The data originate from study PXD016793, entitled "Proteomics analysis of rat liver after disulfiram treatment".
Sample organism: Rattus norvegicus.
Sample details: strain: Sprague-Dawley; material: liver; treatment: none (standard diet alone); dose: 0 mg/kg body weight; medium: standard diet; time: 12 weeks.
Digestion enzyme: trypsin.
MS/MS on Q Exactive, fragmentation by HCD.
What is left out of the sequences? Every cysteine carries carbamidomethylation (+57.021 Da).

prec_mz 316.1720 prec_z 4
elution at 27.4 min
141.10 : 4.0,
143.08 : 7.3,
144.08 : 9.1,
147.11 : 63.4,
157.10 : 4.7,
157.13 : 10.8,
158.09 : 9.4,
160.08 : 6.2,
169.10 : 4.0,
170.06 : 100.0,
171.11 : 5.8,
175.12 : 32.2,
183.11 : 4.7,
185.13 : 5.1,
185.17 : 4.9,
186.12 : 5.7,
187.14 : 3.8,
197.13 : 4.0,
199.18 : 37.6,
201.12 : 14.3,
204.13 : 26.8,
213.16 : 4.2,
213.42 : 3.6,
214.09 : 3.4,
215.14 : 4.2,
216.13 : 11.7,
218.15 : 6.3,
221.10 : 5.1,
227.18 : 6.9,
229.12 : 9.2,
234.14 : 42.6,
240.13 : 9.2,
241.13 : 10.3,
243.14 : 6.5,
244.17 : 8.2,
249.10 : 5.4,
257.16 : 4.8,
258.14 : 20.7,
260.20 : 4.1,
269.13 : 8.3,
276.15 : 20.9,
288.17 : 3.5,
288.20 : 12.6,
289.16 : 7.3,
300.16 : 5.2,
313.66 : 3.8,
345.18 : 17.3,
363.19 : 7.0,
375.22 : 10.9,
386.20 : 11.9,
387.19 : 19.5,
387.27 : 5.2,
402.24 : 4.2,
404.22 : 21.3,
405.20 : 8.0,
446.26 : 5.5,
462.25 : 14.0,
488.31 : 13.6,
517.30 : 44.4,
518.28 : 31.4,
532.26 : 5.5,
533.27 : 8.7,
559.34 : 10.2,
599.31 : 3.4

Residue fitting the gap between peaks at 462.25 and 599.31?
Here the gap is 137.06, a match for histidine (H) with its residue mass of 137.06.

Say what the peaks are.
y1	147.11
y2	234.14
y3	363.19
y4	462.25
y5	599.31
y5++	300.16
b2	157.10
y2-H2O	216.13
y3-H2O	345.18
b5-H2O	532.26
a3	257.16

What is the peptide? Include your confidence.
  GVQHQLHVESK, probability 0.99

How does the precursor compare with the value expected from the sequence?
The theoretical m/z is 316.1716, which gives an error of +1.1 ppm.